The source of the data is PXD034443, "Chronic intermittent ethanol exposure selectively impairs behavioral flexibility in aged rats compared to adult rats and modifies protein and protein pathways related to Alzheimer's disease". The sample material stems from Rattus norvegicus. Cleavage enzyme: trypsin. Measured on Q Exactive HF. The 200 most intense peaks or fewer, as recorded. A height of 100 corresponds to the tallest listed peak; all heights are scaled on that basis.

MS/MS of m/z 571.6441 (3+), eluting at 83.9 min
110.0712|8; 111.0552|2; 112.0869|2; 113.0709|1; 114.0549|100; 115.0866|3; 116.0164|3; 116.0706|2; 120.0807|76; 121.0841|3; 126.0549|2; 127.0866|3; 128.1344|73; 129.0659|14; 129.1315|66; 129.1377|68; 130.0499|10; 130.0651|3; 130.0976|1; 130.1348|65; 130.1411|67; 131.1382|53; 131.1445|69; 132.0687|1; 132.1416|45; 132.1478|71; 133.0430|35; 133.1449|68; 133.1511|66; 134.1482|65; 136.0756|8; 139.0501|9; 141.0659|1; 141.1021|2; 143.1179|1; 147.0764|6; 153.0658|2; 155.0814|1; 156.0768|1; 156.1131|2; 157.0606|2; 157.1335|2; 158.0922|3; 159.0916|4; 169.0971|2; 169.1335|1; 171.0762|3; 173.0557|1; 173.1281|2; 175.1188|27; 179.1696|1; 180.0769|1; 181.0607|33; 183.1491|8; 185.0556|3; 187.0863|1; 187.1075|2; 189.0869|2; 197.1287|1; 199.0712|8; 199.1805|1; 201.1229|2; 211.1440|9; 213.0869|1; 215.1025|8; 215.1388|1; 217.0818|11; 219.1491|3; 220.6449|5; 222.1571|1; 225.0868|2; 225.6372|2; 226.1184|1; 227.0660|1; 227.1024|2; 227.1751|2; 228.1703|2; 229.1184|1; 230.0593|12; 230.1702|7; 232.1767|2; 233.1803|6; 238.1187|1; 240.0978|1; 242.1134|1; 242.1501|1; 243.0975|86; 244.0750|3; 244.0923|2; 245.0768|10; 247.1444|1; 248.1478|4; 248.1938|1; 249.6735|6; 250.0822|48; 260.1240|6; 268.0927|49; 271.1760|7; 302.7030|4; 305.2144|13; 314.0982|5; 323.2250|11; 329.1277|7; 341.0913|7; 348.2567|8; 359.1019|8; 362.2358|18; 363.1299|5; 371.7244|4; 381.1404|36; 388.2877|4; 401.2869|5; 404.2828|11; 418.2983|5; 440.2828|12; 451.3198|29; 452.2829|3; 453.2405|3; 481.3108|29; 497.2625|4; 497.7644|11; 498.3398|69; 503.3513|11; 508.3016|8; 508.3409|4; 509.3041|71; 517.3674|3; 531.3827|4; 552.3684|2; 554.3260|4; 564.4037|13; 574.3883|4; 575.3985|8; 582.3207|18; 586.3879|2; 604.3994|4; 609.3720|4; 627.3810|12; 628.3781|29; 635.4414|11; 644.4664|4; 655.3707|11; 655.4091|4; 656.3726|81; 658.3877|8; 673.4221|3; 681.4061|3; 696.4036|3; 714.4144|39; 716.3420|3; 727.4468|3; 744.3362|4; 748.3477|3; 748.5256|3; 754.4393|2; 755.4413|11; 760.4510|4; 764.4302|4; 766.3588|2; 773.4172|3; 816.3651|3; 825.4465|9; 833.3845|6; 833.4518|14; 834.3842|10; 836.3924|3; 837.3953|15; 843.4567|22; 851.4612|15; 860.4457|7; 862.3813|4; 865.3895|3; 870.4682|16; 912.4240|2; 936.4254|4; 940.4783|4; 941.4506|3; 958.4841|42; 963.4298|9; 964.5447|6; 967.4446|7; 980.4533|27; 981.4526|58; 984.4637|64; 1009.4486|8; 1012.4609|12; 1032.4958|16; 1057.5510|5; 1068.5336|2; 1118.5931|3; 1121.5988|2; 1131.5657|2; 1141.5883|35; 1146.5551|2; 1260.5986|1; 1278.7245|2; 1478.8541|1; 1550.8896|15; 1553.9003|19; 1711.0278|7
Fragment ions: {"112.0869": "R-NH3 immonium", "120.0807": "F immonium", "121.0841": "F immonium isotope", "128.1344": "reporter", "129.1315": "reporter", "129.1377": "reporter", "130.1348": "reporter", "130.1411": "reporter", "131.1382": "reporter", "131.1445": "reporter", "132.1416": "reporter", "132.1478": "reporter", "133.1449": "reporter", "133.1511": "reporter", "134.1482": "reporter", "158.0922": "y_1-NH3", "175.1188": "y_1", "249.6735": "y_4++", "271.1760": "y_2-NH3", "305.2144": "whole tag", "362.2358": "b_1", "401.2869": "y_3", "481.3108": "a_2", "498.3398": "y_4", "509.3041": "b_2", "609.3720": "y_5-H2O", "627.3810": "y_5", "628.3781": "a_3", "656.3726": "b_3", "696.4036": "y_6-H2O", "714.4144": "y_6", "727.4468": "a_4", "755.4413": "b_4", "825.4465": "y_7-H2O", "843.4567": "y_7", "870.4682": "b_5", "940.4783": "y_8-H2O", "941.4506": "y_8-NH3", "958.4841": "y_8", "1057.5510": "y_9", "1068.5336": "b_7-H2O"}
Top candidate: [TMTpro]-GFFVDESEPLLR
ID confidence: 0.99
PTMs: a TMTpro tag on the N-terminus
Precursor mass error: -0.1 ppm
Intensity explained: 51%
Bonds covered: 10 of 11
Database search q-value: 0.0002
Protein match: Tumor necrosis factor receptor superfamily member 21 (Tnfrsf21, D3ZF92)
Residues: 548-559
Organism: Rattus norvegicus
Precursor neutral mass: 1711.910 Da
Order taken from the database: none